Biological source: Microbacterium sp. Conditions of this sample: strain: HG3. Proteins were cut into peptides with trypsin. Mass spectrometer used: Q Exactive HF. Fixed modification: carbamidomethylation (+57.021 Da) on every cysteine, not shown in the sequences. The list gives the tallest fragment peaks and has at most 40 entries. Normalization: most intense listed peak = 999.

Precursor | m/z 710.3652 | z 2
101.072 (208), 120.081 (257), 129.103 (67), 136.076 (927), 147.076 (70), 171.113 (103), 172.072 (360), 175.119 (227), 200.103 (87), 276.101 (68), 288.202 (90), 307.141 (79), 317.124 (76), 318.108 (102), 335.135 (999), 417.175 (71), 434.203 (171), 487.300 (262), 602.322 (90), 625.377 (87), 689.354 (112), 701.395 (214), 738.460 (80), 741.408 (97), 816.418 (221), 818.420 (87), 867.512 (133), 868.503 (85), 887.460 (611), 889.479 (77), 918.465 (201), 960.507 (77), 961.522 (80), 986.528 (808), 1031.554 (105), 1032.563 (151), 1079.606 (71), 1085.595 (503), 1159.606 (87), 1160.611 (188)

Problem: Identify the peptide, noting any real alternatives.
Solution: NGYVVADVDAALGR
Confidence: very strong, 99%
Next best: none

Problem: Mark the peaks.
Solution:
y(1)	175.12
y(5)	487.30
y(6)	602.32
y(7)	701.40
y(8)	816.42
y(9)	887.46
y(10)	986.53
y(11)	1085.60
b(2)	172.07
b(3)	335.14
b(4)	434.20
b(3)-H2O	317.12
b(3)-NH3	318.11
b(4)-NH3	417.18
a(3)	307.14
internal VA	171.11
Y immonium	136.08

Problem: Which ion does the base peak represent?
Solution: Assignment for m/z 335.135: b(3), i.e. the first 3 residues (NGY), charge 1+.

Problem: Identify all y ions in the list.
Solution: y1, y5, y6, y7, y8, y9, y10 and y11.

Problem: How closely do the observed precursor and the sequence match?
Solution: Theoretical m/z = 710.3650, thus error = +0.3 ppm.

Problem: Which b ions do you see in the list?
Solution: b2, b3 and b4.